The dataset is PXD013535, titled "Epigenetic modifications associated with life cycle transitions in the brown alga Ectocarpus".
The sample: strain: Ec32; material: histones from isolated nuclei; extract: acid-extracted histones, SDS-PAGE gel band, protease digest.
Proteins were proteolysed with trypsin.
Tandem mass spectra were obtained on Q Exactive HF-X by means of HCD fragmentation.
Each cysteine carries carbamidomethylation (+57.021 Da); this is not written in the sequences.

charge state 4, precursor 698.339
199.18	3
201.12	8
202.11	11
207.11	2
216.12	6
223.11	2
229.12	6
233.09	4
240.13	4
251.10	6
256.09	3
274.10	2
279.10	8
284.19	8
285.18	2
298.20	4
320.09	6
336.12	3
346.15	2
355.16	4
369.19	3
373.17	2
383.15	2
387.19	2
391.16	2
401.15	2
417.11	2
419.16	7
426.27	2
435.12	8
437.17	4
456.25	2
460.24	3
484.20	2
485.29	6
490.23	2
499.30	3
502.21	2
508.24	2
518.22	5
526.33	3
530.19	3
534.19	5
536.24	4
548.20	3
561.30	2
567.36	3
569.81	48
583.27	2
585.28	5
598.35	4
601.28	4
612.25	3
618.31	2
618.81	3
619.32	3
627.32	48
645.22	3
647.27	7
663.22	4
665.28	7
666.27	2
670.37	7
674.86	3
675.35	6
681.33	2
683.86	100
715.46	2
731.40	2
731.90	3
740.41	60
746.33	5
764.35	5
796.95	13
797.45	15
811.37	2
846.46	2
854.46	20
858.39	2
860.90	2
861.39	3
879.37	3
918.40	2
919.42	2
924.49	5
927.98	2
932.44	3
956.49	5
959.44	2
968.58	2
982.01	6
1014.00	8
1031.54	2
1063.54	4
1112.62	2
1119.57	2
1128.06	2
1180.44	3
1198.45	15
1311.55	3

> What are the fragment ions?
y3(2+) +HTR = 207.11, y10(2+) = 569.81, y11(2+) +D = 627.32, y12(2+) +L = 683.86, y13(2+) +I = 740.41, y14(2+) +L = 796.95, y15(2+) +D = 854.46, y16(2+) +M(+15.99) = 927.98, y17(2+) +G = 956.49, y18(2+) +D = 1014.00, y19(2+) +V = 1063.54, y20(2+) +E = 1128.06, b2 +YD = 279.10, b3 +G = 336.12, b4 +T = 437.17, b5 +V = 536.24, b6 +E = 665.28, b7 +V = 764.35, b8 +D = 879.37, b11 +GM(+15.99)D = 1198.45, b12 +L = 1311.55, y6-17 = 681.33, y10-17(2+) = 561.30, y11-18(2+) = 618.31, y11-17(2+) = 618.81, y12-18(2+) = 674.86, y12-17(2+) = 675.35, y13-18(2+) = 731.40, y17-64(2+) = 924.49, y18-64(2+) = 982.01, y19-64(2+) = 1031.54, b4-18 = 419.16, b5-18 = 518.22, b6-18 = 647.27, b7-18 = 746.33, b11-18 = 1180.44, a2 = 251.10, a5 = 508.24, internal-TV = 201.12, internal-VE = 229.12, internal-DGT-18 = 256.09, internal-DGT = 274.10, internal-DGM(+15.99) = 320.09, internal-DGTV = 373.17, internal-GTVE = 387.19, internal-DGM(+15.99)D = 435.12, y13-18(2+)+i = 731.90, y14(2+)+i = 797.45

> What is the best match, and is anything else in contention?
YDGTVEVDGM(+15.99)DLILDGQRVPTSHTR (99%)